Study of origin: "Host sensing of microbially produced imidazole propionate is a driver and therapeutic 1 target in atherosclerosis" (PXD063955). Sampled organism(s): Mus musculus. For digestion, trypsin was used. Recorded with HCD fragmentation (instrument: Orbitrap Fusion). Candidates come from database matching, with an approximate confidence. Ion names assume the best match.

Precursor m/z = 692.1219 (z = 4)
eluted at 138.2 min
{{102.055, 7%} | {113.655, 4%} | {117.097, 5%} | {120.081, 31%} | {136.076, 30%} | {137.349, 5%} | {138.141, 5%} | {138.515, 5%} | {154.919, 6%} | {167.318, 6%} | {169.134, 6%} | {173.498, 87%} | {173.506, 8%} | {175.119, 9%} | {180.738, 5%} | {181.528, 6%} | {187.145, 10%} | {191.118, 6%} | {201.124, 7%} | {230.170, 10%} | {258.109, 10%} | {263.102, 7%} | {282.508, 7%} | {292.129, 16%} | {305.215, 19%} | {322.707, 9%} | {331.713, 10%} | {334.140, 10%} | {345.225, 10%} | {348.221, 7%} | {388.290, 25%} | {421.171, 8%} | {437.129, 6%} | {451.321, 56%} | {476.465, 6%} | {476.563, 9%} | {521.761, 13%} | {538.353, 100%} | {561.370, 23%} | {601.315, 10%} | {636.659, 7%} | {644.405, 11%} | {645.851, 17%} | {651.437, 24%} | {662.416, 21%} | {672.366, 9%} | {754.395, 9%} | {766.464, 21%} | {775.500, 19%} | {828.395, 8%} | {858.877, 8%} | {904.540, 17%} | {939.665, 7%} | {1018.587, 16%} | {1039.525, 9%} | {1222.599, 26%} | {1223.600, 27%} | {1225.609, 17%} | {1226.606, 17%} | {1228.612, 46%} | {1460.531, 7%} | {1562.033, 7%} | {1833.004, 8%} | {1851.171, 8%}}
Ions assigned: 451.321 y1; 538.353 y2; 651.437 y3; 766.464 y4; 561.370 b2; 662.416 b3; 331.713 b3²⁺; 775.500 b4; 904.540 b5; 1018.587 b6; 645.851 b9²⁺; 644.405 b3-H2O; 322.707 b3-H2O²⁺; 672.366 b10-H2O²⁺; 754.395 b11-NH3²⁺; 201.124 internal IS; 258.109 internal QE; 263.102 internal FD; 292.129 internal YQ; 334.140 internal AFD; 421.171 internal YQE; 102.055 imm(E); 120.081 imm(F); 136.076 imm(Y); 305.215 cleaved tag
Call: K[TMTpro]QTIENSQGAYQEAFDISK[TMTpro]
Chance of being right: 0.98
Also possible: -
Chemical formula: C109[13C]14H195N27[15N]4O40
Intensity explained: 52%
Bond coverage: 10 of 18
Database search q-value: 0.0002
Organism: Mus musculus
Order not fixed by the main ion series: K1-Q2, S7-G9, A10-F15